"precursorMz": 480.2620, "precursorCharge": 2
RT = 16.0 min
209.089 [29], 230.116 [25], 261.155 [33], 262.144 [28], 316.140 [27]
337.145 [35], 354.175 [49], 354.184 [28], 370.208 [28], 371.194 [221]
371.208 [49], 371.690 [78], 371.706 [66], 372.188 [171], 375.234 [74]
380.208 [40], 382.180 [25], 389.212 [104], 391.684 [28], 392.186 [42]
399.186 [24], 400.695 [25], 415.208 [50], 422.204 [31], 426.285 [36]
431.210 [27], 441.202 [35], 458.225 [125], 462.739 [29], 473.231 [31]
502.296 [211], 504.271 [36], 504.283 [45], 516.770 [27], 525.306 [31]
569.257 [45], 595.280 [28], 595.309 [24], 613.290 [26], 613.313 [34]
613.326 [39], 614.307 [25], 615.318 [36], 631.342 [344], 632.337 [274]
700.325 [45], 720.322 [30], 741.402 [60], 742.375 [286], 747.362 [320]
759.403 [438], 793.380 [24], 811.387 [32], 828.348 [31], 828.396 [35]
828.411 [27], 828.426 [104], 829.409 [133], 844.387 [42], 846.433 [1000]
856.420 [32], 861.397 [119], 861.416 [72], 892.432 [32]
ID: LSQEIQNK
How sure: 99%
Modifications: none
Chemical formula: C40H70N12O15
Matched intensity: 62%
Cleavages seen: 6 of 7
Neutral mass: 958.509 Da
Order not fixed by the main ion series: N7-K8
Peak identities:
| m/z | ion |
|---|---|
| 261.155 | y(2) |
| 371.194 | y(6)-H2O++ |
| 371.690 | y(6)-NH3++ |
| 372.188 | y(3)-NH3 |
| 380.208 | y(6)++ |
| 389.212 | y(3) |
| 415.208 | y(7)-NH3++ |
| 441.202 | b(4)-NH3 |
| 458.225 | b(4) |
| 502.296 | y(4) |
| 613.326 | y(5)-H2O |
| 614.307 | y(5)-NH3 |
| 631.342 | y(5) |
| 741.402 | y(6)-H2O |
| 742.375 | y(6)-NH3 |
| 759.403 | y(6) |
| 828.426 | y(7)-H2O |
| 829.409 | y(7)-NH3 |
| 846.433 | y(7) |

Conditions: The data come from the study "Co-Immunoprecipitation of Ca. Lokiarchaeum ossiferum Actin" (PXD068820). Sample organism: Candidatus Lokiarchaeum ossiferum. Conditions of this sample: material: formaldehyde-crosslinked cell lysate; treatment: anti-Lokiactin antibody pull-down; extract: immunoprecipitation, on-bead digest. Digested with trypsin. MS/MS acquired on timsTOF HT.